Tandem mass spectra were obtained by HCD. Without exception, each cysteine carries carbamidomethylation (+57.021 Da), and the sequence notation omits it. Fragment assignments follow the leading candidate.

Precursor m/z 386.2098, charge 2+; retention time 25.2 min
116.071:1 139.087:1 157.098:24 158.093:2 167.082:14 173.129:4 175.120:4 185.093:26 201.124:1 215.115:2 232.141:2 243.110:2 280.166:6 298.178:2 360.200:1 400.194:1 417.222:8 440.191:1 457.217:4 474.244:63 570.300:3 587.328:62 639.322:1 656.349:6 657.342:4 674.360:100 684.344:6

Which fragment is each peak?
175.120 y1
232.141 y2
360.200 y3
417.222 y4
474.244 y5
587.328 y6
674.360 y7
185.093 b2
298.178 b3
158.093 y1-NH3
215.115 y2-NH3
400.194 y4-NH3
457.217 y5-NH3
570.300 y6-NH3
656.349 y7-H2O
167.082 b2-H2O
280.166 b3-H2O
157.098 a2
173.129 int. SL-CO
201.124 int. SL
243.110 int. GGQ

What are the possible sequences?
1) PSLGGQGR (firm, 99%)

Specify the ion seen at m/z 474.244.
The peak at m/z 474.244 is y5: the last 5 residues (GGQGR), charge 1+.

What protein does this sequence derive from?
Protein Smaug homolog 2 (SAMD4B, Q5PRF9), residues 608 to 615.

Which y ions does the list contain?
y1, y2, y3, y4, y5, y6 and y7.

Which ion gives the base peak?
At m/z 674.360 the ion is y7, which denotes the last 7 residues (SLGGQGR), charge 1+.